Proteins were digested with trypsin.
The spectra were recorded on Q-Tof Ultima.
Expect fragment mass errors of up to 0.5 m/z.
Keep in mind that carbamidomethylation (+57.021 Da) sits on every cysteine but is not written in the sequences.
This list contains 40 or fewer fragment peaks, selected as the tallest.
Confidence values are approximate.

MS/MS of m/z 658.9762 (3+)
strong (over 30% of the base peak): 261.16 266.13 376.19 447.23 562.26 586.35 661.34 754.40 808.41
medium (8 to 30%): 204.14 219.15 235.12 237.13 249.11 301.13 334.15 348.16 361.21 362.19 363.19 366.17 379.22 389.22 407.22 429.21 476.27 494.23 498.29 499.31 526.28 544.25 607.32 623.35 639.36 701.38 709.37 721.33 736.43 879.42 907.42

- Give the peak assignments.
  204.14 -> y2 | 261.16 -> y3 | 348.16 -> b3-H2O | 366.17 -> b3 | 376.19 -> y4 | 429.21 -> y5-H2O | 447.23 -> y5 | 476.27 -> b4-H2O | 494.23 -> b4 | 544.25 -> y6-H2O | 562.26 -> y6 | 607.32 -> b5 | 661.34 -> y7 | 736.43 -> b6-H2O | 754.40 -> b6 | 808.41 -> y8

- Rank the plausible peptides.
  MPHQLFINGEFVDADGGK (confidence 0.99)

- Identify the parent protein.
  Aldehyde dehydrogenase 1 family member L1 (ALDH1L1, A0A671UEE5), residues 468 to 485.

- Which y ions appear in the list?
  y2, y3, y4, y5, y6, y7 and y8.

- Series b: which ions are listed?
  b3, b4, b5 and b6.

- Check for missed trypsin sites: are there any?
  No missed cleavages.